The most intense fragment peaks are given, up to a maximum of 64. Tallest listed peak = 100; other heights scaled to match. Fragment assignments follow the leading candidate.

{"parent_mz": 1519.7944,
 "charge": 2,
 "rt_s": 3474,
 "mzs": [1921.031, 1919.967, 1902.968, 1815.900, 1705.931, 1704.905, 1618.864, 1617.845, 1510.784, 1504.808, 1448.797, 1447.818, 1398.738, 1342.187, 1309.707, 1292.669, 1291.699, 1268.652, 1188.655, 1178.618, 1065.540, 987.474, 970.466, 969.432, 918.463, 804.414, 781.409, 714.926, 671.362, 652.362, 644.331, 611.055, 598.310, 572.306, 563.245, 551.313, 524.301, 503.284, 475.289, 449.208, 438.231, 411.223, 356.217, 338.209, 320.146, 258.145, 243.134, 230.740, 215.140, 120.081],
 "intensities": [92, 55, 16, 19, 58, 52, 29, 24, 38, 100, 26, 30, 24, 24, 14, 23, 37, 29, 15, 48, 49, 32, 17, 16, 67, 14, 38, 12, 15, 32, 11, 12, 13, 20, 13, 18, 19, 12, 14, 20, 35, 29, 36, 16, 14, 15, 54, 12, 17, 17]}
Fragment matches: y3 at 438.23, y4 at 551.31, y5 at 652.36, y6 at 781.41, y8 at 1065.54, y9 at 1178.62, y10 at 1291.70, y12 at 1447.82, y13 at 1504.81, y15 at 1704.91, y17 at 1921.03, y23(2+) at 1268.65, y24(2+) at 1342.19, y25(2+) at 1398.74, b2 at 243.13, b3 at 356.22, b4 at 503.28, b7 at 804.41, b8 at 918.46, y2-NH3 at 258.15, y17-H2O at 1902.97, b3-H2O at 338.21, b5-H2O at 572.31, b9-H2O at 987.47, b24-NH3(2+) at 1292.67, a2 at 215.14, a4 at 475.29, p-H2O(2+) at 1510.78, Imm-F at 120.08
Candidate: ELLFSVDNSISQ(deam)SIGGVILFHETLYQK
Estimated confidence: fair, 80%
Other possibilities: other [speculative, 20%]

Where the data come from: The biological source of the sample is Mus musculus. Sample details: material: liver; extract: carbamyl-lysine peptide immunoenrichment. Digestion protease: trypsin. Instrument: Orbitrap Fusion Lumos (fragmentation by HCD).